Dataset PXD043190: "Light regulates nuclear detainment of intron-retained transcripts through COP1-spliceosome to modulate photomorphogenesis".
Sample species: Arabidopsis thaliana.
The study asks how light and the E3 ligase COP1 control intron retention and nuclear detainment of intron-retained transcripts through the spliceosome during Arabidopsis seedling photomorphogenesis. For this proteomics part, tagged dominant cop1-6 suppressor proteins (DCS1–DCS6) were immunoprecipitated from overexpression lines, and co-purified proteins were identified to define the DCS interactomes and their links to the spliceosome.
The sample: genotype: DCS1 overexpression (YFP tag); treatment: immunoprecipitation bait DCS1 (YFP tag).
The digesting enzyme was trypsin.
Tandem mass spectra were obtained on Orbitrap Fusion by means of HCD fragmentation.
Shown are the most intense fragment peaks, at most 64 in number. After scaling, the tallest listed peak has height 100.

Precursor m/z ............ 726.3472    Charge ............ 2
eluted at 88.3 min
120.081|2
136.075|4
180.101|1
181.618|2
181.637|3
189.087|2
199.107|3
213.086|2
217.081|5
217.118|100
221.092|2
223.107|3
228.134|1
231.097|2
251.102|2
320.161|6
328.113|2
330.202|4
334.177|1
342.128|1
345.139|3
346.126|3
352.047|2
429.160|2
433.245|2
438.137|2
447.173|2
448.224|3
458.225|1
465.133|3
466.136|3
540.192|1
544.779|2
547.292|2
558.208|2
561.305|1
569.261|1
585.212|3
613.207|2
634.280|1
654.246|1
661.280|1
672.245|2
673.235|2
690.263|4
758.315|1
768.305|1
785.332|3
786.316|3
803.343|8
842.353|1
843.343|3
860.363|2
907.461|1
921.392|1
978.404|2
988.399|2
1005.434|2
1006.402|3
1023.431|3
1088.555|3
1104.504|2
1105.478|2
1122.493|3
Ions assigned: 136.075 is imm. Y, 189.087 is a_2, 199.107 is y_2-H2O, 213.086 is int(ET-H2O), 217.081 is b_2, 217.118 is y_2, 221.092 is int(GY), 228.134 is int(NI), 231.097 is int(ET), 320.161 is int(GYV), 328.113 is b_3-H2O, 330.202 is y_3, 334.177 is int(IGY), 345.139 is int(TEN), 346.126 is b_3, 429.160 is b_4-H2O, 433.245 is int(IGYV), 447.173 is b_4, 458.225 is int(TENI), 558.208 is b_5-H2O, 672.245 is b_6-H2O, 673.235 is b_6-NH3, 690.263 is b_6, 785.332 is b_7-H2O, 786.316 is b_7-NH3, 803.343 is b_7, 842.353 is b_8-H2O, 843.343 is b_8-NH3, 860.363 is b_8, 1005.434 is b_9-H2O, 1006.402 is b_9-NH3, 1023.431 is b_9, 1088.555 is y_10-H2O, 1104.504 is b_10-H2O, 1105.478 is b_10-NH3, 1122.493 is b_10
Putative peptide: SEETENIGYVIPT - 99%
PTMs: none
Chemical formula: C63H98N14O25
Explained intensity: 79%
Cleavages seen: 9 of 12
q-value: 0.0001
Measured neutral mass: 1450.680 Da